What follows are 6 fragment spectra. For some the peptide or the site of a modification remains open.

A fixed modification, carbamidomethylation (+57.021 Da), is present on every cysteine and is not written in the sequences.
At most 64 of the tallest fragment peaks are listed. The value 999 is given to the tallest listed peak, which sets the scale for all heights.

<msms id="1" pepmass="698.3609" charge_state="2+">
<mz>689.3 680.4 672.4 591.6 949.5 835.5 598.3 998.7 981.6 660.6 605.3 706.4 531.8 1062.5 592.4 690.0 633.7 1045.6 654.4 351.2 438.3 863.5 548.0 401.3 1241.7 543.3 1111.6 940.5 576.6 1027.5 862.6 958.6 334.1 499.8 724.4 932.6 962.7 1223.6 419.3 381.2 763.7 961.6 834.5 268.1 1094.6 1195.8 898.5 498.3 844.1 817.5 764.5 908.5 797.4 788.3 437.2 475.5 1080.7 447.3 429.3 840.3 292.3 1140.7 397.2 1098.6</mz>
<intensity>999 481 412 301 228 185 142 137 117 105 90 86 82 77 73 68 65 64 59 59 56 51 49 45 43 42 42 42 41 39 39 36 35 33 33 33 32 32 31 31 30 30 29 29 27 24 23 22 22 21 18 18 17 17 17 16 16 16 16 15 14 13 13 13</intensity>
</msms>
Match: EGFINYPHSPVK(+8) - very strong, 99%
Calculated mass: 1394.7074 Da
Precursor mass error: -0.1 ppm
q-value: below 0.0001
Matched peaks:
334.1 b_3
351.2 y_3
419.3 a_4
429.3 b_4-H2O
438.3 y_4
447.3 b_4
531.8 y_9++
543.3 b_5-H2O
605.3 y_10++
654.4 y_6-H2O
672.4 y_6
689.3 p-H2O++
706.4 b_6-H2O
724.4 b_6
817.5 y_7-H2O
835.5 y_7
940.5 b_8-H2O
949.5 y_8
958.6 b_8
1027.5 b_9-H2O
1062.5 y_9
1223.6 b_11-H2O
1241.7 b_11

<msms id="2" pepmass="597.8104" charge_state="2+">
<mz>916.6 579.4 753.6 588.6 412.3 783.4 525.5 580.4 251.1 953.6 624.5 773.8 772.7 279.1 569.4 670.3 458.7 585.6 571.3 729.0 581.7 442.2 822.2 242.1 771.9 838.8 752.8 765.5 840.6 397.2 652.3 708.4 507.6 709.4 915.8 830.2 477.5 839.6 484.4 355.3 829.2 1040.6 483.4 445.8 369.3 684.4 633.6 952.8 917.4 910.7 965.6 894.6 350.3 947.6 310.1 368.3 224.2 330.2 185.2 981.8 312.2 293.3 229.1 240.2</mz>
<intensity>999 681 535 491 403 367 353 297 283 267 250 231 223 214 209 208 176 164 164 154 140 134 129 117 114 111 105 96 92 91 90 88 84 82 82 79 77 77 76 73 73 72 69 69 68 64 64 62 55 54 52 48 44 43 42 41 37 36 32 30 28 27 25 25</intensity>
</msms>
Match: DYYEVLGISK(+8) - very strong, 99%
Calculated mass: 1193.6060 Da
Precursor mass error: +0.2 ppm
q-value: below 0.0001
Matched peaks:
224.2 y_2-H2O
242.1 y_2
251.1 a_2
279.1 b_2
355.3 y_3
412.3 y_4
442.2 b_3
525.5 y_5
571.3 b_4
588.6 p-H2O++
624.5 y_6
652.3 b_5-H2O
670.3 b_5
753.6 y_7
765.5 b_6-H2O
783.4 b_6
840.6 b_7
916.6 y_8
953.6 b_8
1040.6 b_9

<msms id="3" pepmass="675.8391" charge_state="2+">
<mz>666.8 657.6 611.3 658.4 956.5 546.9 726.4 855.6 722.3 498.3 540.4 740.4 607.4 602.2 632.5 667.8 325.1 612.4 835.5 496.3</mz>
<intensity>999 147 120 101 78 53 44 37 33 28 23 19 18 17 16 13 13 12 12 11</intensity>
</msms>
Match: EEK(+8)TEDINQTK(+8) - very strong, 99%
Calculated mass: 1349.6645 Da
Precursor mass error: -0.7 ppm
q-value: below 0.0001
Matched peaks:
498.3 y_4
546.9 y_9++
611.3 y_5
612.4 y_5 iso1
666.8 p-H2O++
722.3 b_6-H2O
726.4 y_6
740.4 b_6
855.6 y_7
956.5 y_8

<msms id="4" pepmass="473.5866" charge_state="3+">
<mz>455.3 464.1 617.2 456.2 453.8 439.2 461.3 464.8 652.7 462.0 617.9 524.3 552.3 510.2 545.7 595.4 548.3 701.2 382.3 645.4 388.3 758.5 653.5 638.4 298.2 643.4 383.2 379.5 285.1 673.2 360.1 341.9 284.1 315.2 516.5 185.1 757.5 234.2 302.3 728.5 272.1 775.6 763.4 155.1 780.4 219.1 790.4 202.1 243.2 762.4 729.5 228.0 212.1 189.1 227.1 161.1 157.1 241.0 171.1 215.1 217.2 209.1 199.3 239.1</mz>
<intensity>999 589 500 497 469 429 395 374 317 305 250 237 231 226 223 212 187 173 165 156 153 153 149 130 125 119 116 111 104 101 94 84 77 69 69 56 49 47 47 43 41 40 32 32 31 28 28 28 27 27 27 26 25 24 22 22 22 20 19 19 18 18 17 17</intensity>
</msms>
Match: QTVAIMHNPEIR(+10) - very strong, 99%
Calculated mass: 1417.7375 Da
Precursor mass error: +0.3 ppm
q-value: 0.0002
Matched peaks:
185.1 y_1
202.1 a_2
212.1 b_2-H2O
298.2 y_2
382.3 b_4-H2O or b_7-H2O++
388.3 y_6++
439.2 b_8-H2O++
453.8 y_7++
510.2 y_8++
524.3 y_4
545.7 y_9++
552.3 b_10-H2O++
595.4 y_10++
617.9 b_11++
638.4 y_5
763.4 b_7-H2O
775.6 y_6

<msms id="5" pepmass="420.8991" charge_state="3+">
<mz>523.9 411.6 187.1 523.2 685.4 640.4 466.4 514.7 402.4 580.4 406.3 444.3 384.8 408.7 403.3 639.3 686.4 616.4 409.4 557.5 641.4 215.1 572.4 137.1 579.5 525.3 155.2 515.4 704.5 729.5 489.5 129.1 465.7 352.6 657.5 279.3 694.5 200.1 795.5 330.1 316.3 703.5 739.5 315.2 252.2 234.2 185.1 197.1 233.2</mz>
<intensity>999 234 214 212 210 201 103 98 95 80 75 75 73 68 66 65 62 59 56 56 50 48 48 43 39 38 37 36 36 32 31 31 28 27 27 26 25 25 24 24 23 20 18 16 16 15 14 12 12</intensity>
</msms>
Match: TIDK(+8)THIQMR(+10) - very strong, 99%
Calculated mass: 1259.6775 Da
Precursor mass error: -1.6 ppm
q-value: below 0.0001
Matched peaks:
187.1 a_2
215.1 b_2
316.3 y_2
330.1 b_3
409.4 b_7++
444.3 y_3
466.4 b_4 or y_7++
523.9 y_8++
557.5 y_4
580.4 y_9++
694.5 y_5
704.5 b_6
795.5 y_6

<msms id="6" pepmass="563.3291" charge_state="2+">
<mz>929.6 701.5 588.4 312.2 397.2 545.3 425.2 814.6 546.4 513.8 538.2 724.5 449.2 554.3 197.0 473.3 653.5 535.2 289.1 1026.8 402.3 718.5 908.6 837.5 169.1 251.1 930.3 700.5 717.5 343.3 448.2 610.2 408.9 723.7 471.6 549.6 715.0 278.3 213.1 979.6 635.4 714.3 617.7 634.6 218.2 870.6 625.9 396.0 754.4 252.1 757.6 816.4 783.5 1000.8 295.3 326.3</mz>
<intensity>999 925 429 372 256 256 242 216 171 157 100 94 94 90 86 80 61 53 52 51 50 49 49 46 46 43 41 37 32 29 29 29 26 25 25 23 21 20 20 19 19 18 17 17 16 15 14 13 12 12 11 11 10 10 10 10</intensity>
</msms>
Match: (+26)-VADILDAIAAK - moderate, 65%
Matched peaks:
169.1 a_2
197.0 b_2
218.2 y_2
289.1 y_3
312.2 b_3
397.2 a_4
402.3 y_4
425.2 b_4
473.3 y_5
538.2 b_5
554.3 p-H2O++
588.4 y_6
653.5 b_6
701.5 y_7
724.5 b_7
814.6 y_8
837.5 b_8
908.6 b_9
929.6 y_9
979.6 b_10

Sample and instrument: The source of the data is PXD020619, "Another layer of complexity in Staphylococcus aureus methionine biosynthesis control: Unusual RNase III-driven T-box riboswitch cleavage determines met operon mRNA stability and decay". Sample origin: Staphylococcus aureus subsp. aureus str. Newman. Enzymatic digestion was performed using trypsin. MS2 resolution: low (0.5 m/z tolerance).